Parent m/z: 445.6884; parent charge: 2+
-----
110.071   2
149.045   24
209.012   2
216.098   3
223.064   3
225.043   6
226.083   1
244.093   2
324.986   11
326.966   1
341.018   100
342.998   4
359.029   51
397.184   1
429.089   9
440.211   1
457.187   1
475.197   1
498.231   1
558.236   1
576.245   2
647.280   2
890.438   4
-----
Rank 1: NEATSHTM (confidence 90%)
Chemical formula: C34H55N11O15S; Theoretical neutral mass: 889.3600 Da; Precursor mass error: +2.5 ppm; Intensity explained: 6%; Protein match: ETS-related transcription factor Elf-4 (ELF4, Q99607)
Ions assigned: 475.197: y4+; 576.245: y5+; 647.280: y6+; 244.093: b2+; 457.187: y4-H2O+; 558.236: y5-H2O+; 226.083: b2-H2O+; 216.098: a2+; 110.071: Imm-H

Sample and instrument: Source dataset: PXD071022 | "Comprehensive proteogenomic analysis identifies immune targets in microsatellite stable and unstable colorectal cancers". The sample derives from Homo sapiens. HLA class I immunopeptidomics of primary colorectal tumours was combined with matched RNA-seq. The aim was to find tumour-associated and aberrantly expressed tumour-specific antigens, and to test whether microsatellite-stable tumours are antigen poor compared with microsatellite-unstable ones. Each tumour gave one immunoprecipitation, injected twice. Experimental condition: material: primary tumor tissue (large intestine); clinical group: colorectal adenocarcinoma; extract: HLA class I peptides (W6/32 immunoprecipitation). The peptides were analyzed without enzymatic digestion. Acquired on Orbitrap Ascend.